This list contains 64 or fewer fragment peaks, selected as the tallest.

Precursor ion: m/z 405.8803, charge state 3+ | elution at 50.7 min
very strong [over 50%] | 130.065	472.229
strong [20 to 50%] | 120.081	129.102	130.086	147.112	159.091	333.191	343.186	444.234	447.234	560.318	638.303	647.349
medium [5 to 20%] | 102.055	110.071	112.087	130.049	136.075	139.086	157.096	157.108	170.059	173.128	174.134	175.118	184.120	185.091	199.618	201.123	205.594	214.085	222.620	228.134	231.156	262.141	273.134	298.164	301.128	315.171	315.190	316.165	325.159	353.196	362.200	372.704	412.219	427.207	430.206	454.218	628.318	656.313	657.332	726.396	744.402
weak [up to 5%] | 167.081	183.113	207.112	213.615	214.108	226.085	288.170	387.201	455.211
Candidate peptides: {"RWEPSLNWK": "secure"}
Mods: none
Formula: C57H82N16O14
Error: -0.5 ppm
Matched intensity: 66%
From protein: Outer dynein arm-docking complex subunit 2 (ODAD2, Q5T2S8)
Position in protein: 366-374
Species: Homo sapiens
Order not shown by the fragments: R1-W2
Peak assignments: 102.055 -> immonium E; 112.087 -> immonium R-NH3; 129.102 -> y1-H2O; 130.086 -> y1-NH3; 147.112 -> y1; 157.096 -> PS-CO internal; 159.091 -> immonium W; 167.081 -> PS-H2O internal; 173.128 -> SL-CO internal; 183.113 -> SL-H2O internal; 185.091 -> PS internal; 201.123 -> SL internal; 228.134 -> LN internal; 273.134 -> NW-CO internal; 301.128 -> NW internal; 315.171 -> y5-H2O^2; 315.190 -> a2; 316.165 -> y2-NH3; 333.191 -> y2; 343.186 -> b2; 372.704 -> y6^2; 412.219 -> PSLN internal; 430.206 -> y3-NH3; 444.234 -> a3; 447.234 -> y3; 454.218 -> b3-H2O; 472.229 -> b3; 560.318 -> y4; 628.318 -> a5; 638.303 -> b5-H2O; 647.349 -> y5; 656.313 -> b5; 726.396 -> y6-H2O; 744.402 -> y6

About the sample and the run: The sample was sourced from Homo sapiens. The proteins underwent trypsin digestion. The technique used to fragment the peptides was HCD.